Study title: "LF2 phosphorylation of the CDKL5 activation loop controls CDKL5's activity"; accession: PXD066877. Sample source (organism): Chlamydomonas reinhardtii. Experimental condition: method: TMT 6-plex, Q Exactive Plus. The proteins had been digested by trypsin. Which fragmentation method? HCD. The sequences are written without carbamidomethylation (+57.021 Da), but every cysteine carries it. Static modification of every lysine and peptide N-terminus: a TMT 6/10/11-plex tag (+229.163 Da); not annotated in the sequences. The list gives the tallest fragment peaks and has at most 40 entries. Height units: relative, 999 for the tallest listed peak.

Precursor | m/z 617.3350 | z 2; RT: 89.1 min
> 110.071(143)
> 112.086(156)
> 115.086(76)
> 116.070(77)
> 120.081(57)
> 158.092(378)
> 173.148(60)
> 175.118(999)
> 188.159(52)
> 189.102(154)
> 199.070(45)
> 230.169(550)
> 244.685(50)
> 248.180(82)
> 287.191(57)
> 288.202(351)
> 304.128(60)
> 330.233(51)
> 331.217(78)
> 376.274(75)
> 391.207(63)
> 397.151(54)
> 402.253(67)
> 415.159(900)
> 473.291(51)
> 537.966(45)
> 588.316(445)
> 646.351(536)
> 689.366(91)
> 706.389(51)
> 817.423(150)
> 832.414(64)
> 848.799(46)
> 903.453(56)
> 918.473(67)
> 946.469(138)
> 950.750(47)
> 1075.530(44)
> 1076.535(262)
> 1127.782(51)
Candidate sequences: {"TAADTQELR": "very strong, 99%"}
PTMs: only the fixed ones
Formula: C48[13C]4H89N14[15N]O19
Calculated mass: 1232.6564 Da
Error: -0.7 ppm
Explained intensity: 62%
Peak assignments:
| m/z | ion |
|---|---|
| 175.12 | y1 |
| 230.17 | intact tag |
| 646.35 | y5 |
| 588.32 | b4 |
| 158.09 | y1-NH3 |
| 288.20 | y2 |
| 112.09 | imm. R-NH3 |
| 817.42 | b6 |
| 946.47 | b7 |
| 689.37 | b5 |
| 331.22 | b1 |
| 402.25 | b2 |
| 918.47 | a7 |
| 832.41 | y7 |
| 903.45 | y8 |
| 473.29 | b3 |